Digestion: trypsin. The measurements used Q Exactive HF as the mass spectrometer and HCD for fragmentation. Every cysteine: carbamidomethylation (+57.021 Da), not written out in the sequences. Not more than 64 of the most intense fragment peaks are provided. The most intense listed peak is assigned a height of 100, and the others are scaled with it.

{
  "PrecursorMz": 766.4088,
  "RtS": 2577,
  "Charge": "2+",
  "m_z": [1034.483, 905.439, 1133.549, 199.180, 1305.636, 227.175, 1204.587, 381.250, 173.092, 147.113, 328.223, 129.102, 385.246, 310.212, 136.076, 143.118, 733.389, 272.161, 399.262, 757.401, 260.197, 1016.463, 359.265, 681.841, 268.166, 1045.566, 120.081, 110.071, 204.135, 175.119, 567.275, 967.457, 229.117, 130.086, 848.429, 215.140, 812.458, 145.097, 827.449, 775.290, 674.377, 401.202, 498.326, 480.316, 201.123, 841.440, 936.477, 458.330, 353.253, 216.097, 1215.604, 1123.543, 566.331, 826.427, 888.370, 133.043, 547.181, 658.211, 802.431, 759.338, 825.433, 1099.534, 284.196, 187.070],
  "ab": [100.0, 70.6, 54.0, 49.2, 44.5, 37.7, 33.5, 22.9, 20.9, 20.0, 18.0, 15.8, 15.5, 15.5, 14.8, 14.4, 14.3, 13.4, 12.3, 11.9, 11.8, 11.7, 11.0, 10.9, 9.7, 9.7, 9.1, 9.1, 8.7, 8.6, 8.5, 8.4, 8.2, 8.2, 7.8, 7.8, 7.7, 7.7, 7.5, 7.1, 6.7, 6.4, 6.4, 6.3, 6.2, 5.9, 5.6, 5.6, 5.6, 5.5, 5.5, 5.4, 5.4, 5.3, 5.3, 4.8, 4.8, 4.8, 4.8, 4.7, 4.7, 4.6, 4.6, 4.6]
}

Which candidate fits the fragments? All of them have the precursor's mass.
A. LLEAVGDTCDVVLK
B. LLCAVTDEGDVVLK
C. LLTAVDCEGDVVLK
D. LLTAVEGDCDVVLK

Answer: D

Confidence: 99%
Interpreted peaks: y9 1034.483, y8 905.439, y10 1133.549, a2 199.180, y12 1305.636, b2 227.175, y11 1204.587, b4-H2O 381.250, internal TA 173.092, y1 147.113, b3 328.223, y1-H2O 129.102, internal LTAV 385.246, b3-H2O 310.212, y6 733.389, internal TAV 272.161, b4 399.262, precursor-H2O^2+ 757.401, y2 260.197, y9-H2O 1016.463, y3 359.265, y10^2+ 567.275, internal VE 229.117, y1-NH3 130.086, internal LT 215.140, internal TA-CO 145.097, internal TAVE 401.202, b5 498.326, b5-H2O 480.316, internal VE-CO 201.123, y4 458.330, imm C(cam) 133.043, internal EG 187.070